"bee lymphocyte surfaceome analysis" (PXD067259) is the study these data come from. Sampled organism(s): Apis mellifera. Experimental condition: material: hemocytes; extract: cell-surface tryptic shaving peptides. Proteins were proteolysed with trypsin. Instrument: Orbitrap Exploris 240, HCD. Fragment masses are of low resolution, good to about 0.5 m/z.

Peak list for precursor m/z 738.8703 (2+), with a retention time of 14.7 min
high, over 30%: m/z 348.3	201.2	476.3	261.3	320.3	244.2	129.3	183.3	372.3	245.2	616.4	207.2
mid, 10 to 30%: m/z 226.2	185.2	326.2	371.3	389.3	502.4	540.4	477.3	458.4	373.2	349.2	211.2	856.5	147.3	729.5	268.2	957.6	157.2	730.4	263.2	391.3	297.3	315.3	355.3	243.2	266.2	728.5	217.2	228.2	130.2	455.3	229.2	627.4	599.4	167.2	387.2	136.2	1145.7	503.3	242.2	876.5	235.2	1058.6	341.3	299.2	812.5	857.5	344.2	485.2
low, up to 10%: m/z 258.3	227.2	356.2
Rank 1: SFPSTTGATSPQAPK
Certainty: very high
PTMs: none
Elemental formula: C64H101N17O23
Calculated monoisotopic mass: 1475.7256 Da
Precursor mass error: +0.3 ppm
Matched intensity: 27%
Bonds covered: 11 of 14
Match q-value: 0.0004
Protein: Ras GTPase-activating protein-binding protein 2 (551602, A0A7M7R9S3)
Protein's organism: Apis mellifera
Peak identities:
129.3 → y1-H2O
147.3 → y1
207.2 → a2
217.2 → b2-H2O
226.2 → y2-H2O
235.2 → b2
244.2 → y2
297.3 → y3-H2O
315.3 → y3
391.3 → a4 or y8-H2O++
502.4 → b5-H2O
503.3 → b5-H2O M+1
540.4 → y5
627.4 → y6
728.5 → y7
856.5 → y9
857.5 → y9 M+1
957.6 → y10
1058.6 → y11
1145.7 → y12